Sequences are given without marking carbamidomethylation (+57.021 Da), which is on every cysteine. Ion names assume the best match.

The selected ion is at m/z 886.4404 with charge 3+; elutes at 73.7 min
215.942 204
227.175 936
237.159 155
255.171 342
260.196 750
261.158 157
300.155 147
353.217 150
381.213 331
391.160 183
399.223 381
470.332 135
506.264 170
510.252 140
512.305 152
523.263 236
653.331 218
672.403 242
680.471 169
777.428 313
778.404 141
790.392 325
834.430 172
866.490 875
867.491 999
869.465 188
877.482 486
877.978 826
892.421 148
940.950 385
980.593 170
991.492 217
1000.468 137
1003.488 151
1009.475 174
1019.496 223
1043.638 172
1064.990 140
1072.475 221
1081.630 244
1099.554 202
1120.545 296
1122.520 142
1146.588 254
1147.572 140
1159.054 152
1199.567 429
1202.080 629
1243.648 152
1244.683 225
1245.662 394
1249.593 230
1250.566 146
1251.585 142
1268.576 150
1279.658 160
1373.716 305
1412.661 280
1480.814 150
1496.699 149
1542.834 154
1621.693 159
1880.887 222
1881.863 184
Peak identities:
y2 +IK	260.196
y4 +MD	506.264
y5 +F	653.331
y6 +H	790.392
y8 +TQ	1019.496
y8^2	510.252
y9 +T	1120.545
y10 +E	1249.593
y11 +Y	1412.661
y16^2	892.421
y17 +P	1880.887
y17^2	940.950
y18^2 +H	1009.475
y22^2	1202.080
b2 +[+42.0106]-LV	255.171
b4 +SG	399.223
b5 +I	512.305
b7 +QH	777.428
b12	1146.588
b13 +V	1245.662
b22^2	1199.567
y18-H2O^2	1000.468
y19-NH3^2	1064.990
b2-H2O	237.159
b4-H2O	381.213
a2	227.175
Likeliest peptide: [+42.0106]-LVSGIQHPGSAGVYETTQHFMDIK (0.70)
Observed mass: 2656.299 Da

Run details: This one is from Mus musculus. Sample conditions: strain: C57BL/6; material: jejunum enterocytes. Digested with trypsin. The data were collected using HCD fragmentation.